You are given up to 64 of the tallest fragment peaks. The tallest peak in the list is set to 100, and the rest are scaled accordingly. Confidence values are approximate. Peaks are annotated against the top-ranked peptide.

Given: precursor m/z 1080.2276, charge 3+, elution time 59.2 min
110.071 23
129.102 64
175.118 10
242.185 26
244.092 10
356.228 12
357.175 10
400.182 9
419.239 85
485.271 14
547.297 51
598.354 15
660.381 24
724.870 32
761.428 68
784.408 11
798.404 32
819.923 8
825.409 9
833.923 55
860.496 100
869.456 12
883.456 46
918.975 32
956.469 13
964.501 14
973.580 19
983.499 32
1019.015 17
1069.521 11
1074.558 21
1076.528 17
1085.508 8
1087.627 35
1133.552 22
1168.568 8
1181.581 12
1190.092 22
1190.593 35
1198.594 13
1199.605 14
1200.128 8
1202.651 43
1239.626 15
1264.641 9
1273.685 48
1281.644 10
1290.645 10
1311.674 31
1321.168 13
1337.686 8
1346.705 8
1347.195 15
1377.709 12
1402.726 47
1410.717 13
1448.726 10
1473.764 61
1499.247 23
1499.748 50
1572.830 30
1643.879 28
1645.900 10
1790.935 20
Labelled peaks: 175.118 is y(1)+ +R | 419.239 is y(3)+ +PF | 547.297 is y(4)+ +Q | 660.381 is y(5)+ +L | 761.428 is y(6)+ +T | 860.496 is y(7)+ +V | 973.580 is y(8)+ +I | 1087.627 is y(9)+ +N | 1202.651 is y(10)+ +D | 1273.685 is y(11)+ +A | 1402.726 is y(12)+ +E | 1473.764 is y(13)+ +A | 1572.830 is y(14)+ +V | 1643.879 is y(15)+ +A | 1790.935 is y(16)+ +F | 964.501 is y(17)++ +H | 1321.168 is y(23)++ | 1377.709 is y(24)++ +L | 1499.247 is y(26)++ +NE | 242.185 is b(2)+ +LK | 356.228 is b(3)+ +N | 485.271 is b(4)+ +E | 598.354 is b(5)+ +L | 956.469 is b(8)+ +NED | 1085.508 is b(9)+ +E | 1198.594 is b(10)+ +I | 1311.674 is b(11)+ +L | 1448.726 is b(12)+ +H | 724.870 is b(12)++ | 798.404 is b(13)++ +F | 833.923 is b(14)++ +A | 883.456 is b(15)++ +V | 918.975 is b(16)++ +A | 983.499 is b(17)++ +E | 1019.015 is b(18)++ +A | 1076.528 is b(19)++ +D | 1133.552 is b(20)++ +N | 1190.092 is b(21)++ +I | 1239.626 is b(22)++ +V | 1410.717 is b(25)++ +TLQ | 825.409 is b(14)-NH3++ | 1281.644 is b(23)-NH3++ | 1337.686 is b(24)-H2O++ | 1074.558 is prec-NH3+++ | 244.092 is internal NE | 357.175 is internal NEL | 110.071 is H immonium | 1190.593 is b(21)++ M+1 | 1199.605 is b(10)+ M+1 | 1499.748 is y(26)++ M+1
Best hit: LKNELNEDEILHFAVAEADNIVTLQPFR
Match probability: 0.99
Alternatives: none in contention
Matched intensity: 88%
Backbone bonds with an ion: 23 of 27
From protein: Thioredoxin domain-containing protein 3 (NME8, Q8N427)
Organism: Homo sapiens
Observed mass: 3237.661 Da
Order not shown by the fragments: L1-K2, N6-D8, P26-F27

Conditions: The sample was prepared from Homo sapiens. Digestion: trypsin. Fragmentation technique: HCD.